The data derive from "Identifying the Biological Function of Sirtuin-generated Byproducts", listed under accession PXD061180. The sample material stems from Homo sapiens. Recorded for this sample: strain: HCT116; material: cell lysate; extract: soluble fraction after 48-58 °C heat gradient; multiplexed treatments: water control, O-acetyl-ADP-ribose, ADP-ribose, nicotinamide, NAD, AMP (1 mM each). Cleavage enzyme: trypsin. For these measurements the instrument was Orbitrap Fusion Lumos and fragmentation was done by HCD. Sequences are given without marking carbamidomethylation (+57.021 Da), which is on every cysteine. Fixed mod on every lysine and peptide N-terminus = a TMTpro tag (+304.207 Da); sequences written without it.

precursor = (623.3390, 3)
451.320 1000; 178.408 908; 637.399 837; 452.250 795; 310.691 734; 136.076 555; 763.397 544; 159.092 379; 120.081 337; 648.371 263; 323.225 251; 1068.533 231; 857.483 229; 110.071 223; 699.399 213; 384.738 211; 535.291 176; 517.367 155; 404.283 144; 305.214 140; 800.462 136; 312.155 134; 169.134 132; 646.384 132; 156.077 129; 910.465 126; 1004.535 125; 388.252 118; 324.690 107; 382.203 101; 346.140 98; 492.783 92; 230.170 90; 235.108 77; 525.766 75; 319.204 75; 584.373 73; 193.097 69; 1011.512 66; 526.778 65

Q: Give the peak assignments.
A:
451.32,y1
637.40,y2
319.20,y2(2+)
800.46,y3
857.48,y4
452.25,b1
648.37,b3
763.40,b4
910.47,b5
1011.51,b6
1068.53,b7
310.69,y2-17(2+)
584.37,b3-64
699.40,b4-64
1004.54,b7-64
312.16,int(PVD)
120.08,immonium F
136.08,immonium Y
159.09,immonium W
305.21,tag ion

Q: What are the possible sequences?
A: M[+15.9949]PVDFTGYWK
Confidence in the match: 90%
Competing matches: none in contention

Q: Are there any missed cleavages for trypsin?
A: No missed sites.

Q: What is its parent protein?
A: Retinol-binding protein 1 (RBP1, P09455), residues 1 to 10.